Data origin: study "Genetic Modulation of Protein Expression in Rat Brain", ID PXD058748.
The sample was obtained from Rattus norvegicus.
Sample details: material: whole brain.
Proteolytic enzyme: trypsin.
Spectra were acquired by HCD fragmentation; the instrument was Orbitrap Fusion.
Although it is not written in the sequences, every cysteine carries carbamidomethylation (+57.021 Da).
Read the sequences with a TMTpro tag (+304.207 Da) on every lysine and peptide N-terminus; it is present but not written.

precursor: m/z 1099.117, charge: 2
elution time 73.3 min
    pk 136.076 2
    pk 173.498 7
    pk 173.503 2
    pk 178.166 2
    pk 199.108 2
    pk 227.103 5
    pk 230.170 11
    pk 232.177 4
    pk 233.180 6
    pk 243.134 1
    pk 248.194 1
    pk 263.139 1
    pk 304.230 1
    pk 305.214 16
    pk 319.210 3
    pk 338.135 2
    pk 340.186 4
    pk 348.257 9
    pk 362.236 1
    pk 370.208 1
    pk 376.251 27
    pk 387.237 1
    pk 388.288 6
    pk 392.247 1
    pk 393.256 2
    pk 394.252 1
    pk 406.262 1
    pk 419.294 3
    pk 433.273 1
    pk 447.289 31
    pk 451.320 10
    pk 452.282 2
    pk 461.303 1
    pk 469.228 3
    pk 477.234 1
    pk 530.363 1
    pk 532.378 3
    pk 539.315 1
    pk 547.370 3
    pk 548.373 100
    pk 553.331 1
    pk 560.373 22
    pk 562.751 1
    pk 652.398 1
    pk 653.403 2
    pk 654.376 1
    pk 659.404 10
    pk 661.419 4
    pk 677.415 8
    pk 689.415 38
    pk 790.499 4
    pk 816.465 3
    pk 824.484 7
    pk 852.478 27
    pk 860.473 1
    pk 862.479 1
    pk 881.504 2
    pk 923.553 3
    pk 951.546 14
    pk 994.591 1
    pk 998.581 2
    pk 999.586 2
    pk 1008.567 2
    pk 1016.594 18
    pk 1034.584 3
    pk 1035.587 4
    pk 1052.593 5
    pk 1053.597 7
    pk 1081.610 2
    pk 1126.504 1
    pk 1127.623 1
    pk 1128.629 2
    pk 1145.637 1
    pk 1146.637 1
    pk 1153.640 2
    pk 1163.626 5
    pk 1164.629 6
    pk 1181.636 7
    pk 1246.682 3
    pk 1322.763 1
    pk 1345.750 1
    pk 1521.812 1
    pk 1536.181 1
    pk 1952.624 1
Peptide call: AALEYVTEPELEPK (confident, 99%)
Chemical formula: C88[13C]14H163N17[15N]4O31 | Calculated monoisotopic mass: 2196.2175 Da | Share of listed intensity explained: 82% | Bonds covered: 12 of 13 | Observed mass: 2196.219 Da
Explained peaks: 451.320 y1; 548.373 y2; 677.415 y3; 790.499 y4; 1016.594 y6; 1145.637 y7; 1246.682 y8; 1345.750 y9; 376.251 b1; 447.289 b2; 560.373 b3; 689.415 b4; 852.478 b5; 951.546 b6; 1052.593 b7; 1181.636 b8; 530.363 y2-H2O; 659.404 y3-H2O; 998.581 y6-H2O; 1127.623 y7-H2O; 1034.584 b7-H2O; 1163.626 b8-H2O; 348.257 a1; 419.294 a2; 532.378 a3; 661.419 a4; 824.484 a5; 923.553 a6; 1153.640 a8; 199.108 internal-EP-CO; 227.103 internal-EP; 243.134 internal-LE; 263.139 internal-YV; 340.186 internal-PEL; 469.228 internal-EPEL; 477.234 internal-ALEY; 136.076 Y immonium; 305.214 cleaved tag; 999.586 y6-H2O isotope; 1035.587 b7-H2O isotope; 1146.637 y7 isotope; 1164.629 b8-H2O isotope